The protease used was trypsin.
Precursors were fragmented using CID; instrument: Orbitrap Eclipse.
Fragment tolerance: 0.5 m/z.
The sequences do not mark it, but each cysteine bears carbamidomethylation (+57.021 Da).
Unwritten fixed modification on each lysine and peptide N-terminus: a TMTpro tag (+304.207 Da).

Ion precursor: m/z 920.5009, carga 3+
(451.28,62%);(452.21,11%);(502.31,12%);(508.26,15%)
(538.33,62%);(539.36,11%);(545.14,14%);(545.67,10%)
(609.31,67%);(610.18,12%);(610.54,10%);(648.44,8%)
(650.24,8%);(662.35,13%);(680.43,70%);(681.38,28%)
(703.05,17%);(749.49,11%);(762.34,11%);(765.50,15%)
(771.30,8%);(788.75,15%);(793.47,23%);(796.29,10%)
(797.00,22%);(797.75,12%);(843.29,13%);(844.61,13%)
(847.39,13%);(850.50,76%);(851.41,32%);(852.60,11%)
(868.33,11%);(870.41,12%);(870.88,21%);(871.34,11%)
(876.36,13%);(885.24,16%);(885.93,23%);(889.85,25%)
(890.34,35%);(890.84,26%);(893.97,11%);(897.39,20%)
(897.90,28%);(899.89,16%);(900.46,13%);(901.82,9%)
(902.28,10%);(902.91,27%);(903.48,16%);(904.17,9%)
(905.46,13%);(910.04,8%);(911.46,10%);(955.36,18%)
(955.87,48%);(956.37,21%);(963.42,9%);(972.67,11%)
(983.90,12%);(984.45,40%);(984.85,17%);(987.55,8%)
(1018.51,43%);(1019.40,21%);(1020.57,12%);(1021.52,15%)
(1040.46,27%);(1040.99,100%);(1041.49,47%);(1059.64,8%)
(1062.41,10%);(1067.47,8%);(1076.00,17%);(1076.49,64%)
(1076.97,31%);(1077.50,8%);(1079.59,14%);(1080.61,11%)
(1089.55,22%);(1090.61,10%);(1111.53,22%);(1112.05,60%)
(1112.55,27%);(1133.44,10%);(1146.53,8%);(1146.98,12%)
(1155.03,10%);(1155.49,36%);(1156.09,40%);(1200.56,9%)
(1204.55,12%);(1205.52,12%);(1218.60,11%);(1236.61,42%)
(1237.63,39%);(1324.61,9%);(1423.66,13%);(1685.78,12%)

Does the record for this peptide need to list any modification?
Nope.

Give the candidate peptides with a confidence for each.
DADADLIAFSVTDTGIGIAASK
How sure: 0.99

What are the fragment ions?
451.28: y1; 452.21: y1 isotope; 538.33: y2; 539.36: y2 isotope; 609.31: y3; 610.18: y3 isotope; 662.35: y4-H2O or b10 2+; 680.43: y4; 681.38: y4 isotope; 762.34: b12 2+ or y13 2+; 793.47: y5; 850.50: y6; 851.41: y6 isotope; 870.41: b14 2+; 905.46: b6; 955.87: b16 2+; 983.90: b17 2+; 984.85: y17 2+; 1018.51: b7; 1019.40: b7 isotope; 1020.57: y8; 1040.99: b18 2+; 1076.49: b19 2+; 1089.55: b8; 1090.61: b8 isotope; 1112.05: b20 2+; 1155.49: b21 2+; 1218.60: b9-H2O or y10-H2O; 1236.61: b9 or y10

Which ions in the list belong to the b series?
b6, b7, b8, b14, b16, b17, b18, b19, b20 and b21.

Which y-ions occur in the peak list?
y1, y2, y3, y4, y5, y6, y8 and y17.

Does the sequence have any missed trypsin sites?
No missed cleavages.

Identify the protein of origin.
Circadian input-output histidine kinase CikA (KY5_5876, A0A291QHD3), residues 1528 to 1549.